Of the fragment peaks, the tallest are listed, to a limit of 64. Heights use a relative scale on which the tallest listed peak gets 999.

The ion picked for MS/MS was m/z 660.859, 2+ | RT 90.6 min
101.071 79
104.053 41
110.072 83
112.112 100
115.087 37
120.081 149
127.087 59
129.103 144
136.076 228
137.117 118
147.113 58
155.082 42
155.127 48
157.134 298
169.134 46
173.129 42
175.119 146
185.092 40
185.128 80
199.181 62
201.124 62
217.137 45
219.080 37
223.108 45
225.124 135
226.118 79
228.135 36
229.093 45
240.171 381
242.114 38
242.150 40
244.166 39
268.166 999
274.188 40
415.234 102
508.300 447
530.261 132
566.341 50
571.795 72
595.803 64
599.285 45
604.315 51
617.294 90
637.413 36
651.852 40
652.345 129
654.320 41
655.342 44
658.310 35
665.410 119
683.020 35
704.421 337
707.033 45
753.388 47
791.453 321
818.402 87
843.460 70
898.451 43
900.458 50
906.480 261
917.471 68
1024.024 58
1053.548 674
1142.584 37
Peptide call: [Delta:H(2)C(2)]-LQFDSPVPHVR
Est. probability: 0.75
Alternatives: something else (prob. 0.25)
Precursor neutral mass: 1319.703 Da
Peak assignments: 268.166 = b2 | 1053.548 = y9 | 508.300 = y4 | 240.171 = a2 | 704.421 = y6 | 791.453 = y7 | 906.480 = y8 | 120.081 = immonium F | 175.119 = y1 | 530.261 = b4 | 652.345 = p-NH3²⁺ | 415.234 = b3 | 112.112 = a1 | 617.294 = b5 | 110.072 = immonium H | 101.071 = immonium Q | 599.285 = b5-H2O | 274.188 = y2 | 185.092 = internal SP | 651.852 = p-H2O²⁺

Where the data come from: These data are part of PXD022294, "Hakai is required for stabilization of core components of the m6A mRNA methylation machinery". Sample species: Drosophila melanogaster. The protease used was trypsin. Instrument used: Q Exactive Plus. Fragmentation used: HCD.